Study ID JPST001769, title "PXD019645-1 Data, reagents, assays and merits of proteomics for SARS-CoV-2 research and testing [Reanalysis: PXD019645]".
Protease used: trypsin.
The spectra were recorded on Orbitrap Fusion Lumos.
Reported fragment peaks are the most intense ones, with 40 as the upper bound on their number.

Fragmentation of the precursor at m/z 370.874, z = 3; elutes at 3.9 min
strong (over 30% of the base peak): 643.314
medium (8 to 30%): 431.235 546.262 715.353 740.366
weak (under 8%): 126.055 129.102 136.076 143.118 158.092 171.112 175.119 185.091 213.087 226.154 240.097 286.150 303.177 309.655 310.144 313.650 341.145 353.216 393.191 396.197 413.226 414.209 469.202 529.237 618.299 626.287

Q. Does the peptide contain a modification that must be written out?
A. The answer is no.

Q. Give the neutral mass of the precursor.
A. Neutral mass: 1109.600 Da; formula: (m/z − 1.00728) × 3.

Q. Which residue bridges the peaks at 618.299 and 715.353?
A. Subtraction gives 97.054, which matches the residue mass of proline (P) (97.053).

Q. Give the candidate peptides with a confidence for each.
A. VAPKPPQMSR
Probability: 0.99

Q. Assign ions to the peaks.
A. y6 715.353; y1 175.119; y5 618.299; a2 143.118; y5^2 309.655; y7-18^2 413.226; b2 171.112; y1-17 158.092; y3 393.191

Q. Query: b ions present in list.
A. b2.